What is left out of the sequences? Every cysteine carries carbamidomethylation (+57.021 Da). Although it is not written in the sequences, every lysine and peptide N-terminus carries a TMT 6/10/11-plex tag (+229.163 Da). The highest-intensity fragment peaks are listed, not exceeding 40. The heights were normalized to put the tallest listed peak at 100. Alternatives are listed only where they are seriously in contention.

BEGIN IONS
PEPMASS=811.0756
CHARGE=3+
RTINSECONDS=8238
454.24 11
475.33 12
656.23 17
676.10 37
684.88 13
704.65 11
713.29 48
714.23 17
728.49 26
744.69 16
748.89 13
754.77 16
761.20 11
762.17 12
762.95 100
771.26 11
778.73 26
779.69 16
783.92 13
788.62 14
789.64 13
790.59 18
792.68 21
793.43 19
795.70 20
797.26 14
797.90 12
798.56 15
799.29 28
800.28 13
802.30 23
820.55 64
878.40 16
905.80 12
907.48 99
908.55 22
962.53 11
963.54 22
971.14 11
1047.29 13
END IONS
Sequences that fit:
* AEILCM[Oxidation]GNSFGVSPTMDK [0.60]
Neutral mass: 2430.205 Da
Ion assignments:
762.95	b12++
907.48	y6
820.55	y5
713.29	b11++
676.10	b10-H2O++
963.54	b6
908.55	y6 isotope
684.88	b10++
905.80	b15++
971.14	b16++

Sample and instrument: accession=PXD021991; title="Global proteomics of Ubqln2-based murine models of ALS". Species in the dataset: Homo sapiens and Mus musculus. Sample conditions: material: hippocampus; tmt channels: Ubqln2 knockout and wild type littermates mixed; method: TMT10-plex SPS-MS3, Orbitrap Fusion; fraction: 3. Digest: trypsin. Fragment ions were generated by CID. The fragment scans are low resolution (about ±0.5 m/z).